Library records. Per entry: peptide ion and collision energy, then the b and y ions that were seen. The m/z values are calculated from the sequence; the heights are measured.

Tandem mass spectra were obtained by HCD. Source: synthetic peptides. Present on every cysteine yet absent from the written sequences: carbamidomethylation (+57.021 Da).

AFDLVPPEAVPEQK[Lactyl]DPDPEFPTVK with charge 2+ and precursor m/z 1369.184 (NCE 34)
147.113 <10%> "y1"
219.113 <12%> "b2"
246.181 <8%> "y2"
334.140 <100%> "b3"
444.282 <42%> "y4"
447.224 <12%> "b4"
591.350 <12%> "y5"
817.445 <69%> "y7"
1029.525 <39%> "y9"
1096.542 <18%> "y19(2+)"
1144.552 <7%> "y10"
1698.822 <31%> "y14"

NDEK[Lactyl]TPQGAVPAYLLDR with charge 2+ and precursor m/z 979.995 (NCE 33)
175.119 <17%> "y1"
230.077 <14%> "b2"
290.146 <2%> "y2"
359.120 <14%> "b3"
403.230 <4%> "y3"
516.314 <5%> "y4"
559.236 <9%> "b4"
650.356 <2%> "y12(2+)"
660.284 <5%> "b5"
679.377 <3%> "y5"
750.414 <1%> "y6"
847.467 <47%> "y7"
946.536 <10%> "y8"
1017.573 <6%> "y9"
1074.594 <18%> "y10"
1202.653 <5%> "y11"
1299.706 <100%> "y12"
1400.753 <16%> "y13"
1600.869 <1%> "y14"

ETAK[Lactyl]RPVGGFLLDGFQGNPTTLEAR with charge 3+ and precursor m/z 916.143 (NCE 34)
175.119 <100%> "y1"
231.098 <13%> "b2"
246.156 <26%> "y2"
375.199 <15%> "y3"
658.352 <16%> "b5"
787.431 <77%> "y7"
854.473 <19%> "b7"
901.474 <22%> "y8"
958.495 <71%> "y9"
1086.554 <25%> "y10"
1115.584 <17%> "b10"
1228.668 <19%> "b11"
1290.644 <18%> "y12"

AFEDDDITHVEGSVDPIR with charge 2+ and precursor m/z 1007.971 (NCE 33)
175.119 <19%> "y1"
219.113 <11%> "b2"
288.203 <2%> "y2"
348.155 <3%> "b3"
385.256 <100%> "y3"
463.182 <3%> "b4"
500.283 <3%> "y4"
554.791 <5%> "y10(2+)"
578.209 <2%> "b5"
599.351 <2%> "y5"
605.315 <3%> "y11(2+)"
661.857 <2%> "y12(2+)"
686.383 <3%> "y6"
693.236 <8%> "b6"
719.370 <3%> "y13(2+)"
743.405 <22%> "y7"
806.320 <3%> "b7"
834.397 <3%> "y15(2+)"
872.447 <33%> "y8"
898.919 <2%> "y16(2+)"
907.368 <3%> "b8"
971.516 <20%> "y9"
1044.427 <9%> "b9"
1108.575 <24%> "y10"
1143.495 <8%> "b10"
1209.622 <29%> "y11"
1272.538 <4%> "b11"
1322.706 <6%> "y12"
1437.733 <2%> "y13"
1552.760 <2%> "y14"
1630.687 <9%> "b15"
1667.787 <3%> "y15"

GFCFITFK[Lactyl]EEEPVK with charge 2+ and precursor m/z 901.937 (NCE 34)
147.113 <14%> "y1"
205.097 <16%> "b2"
246.181 <6%> "y2"
343.234 <63%> "y3"
365.128 <30%> "b3"
472.277 <17%> "y4"
512.196 <1%> "b4"
601.319 <16%> "y5"
726.328 <1%> "b6"
730.362 <22%> "y6"
930.478 <35%> "y7"
1077.546 <38%> "y8"
1178.594 <100%> "y9"
1291.678 <38%> "y10"
1438.746 <23%> "y11"
1656.761 <2%> "b13"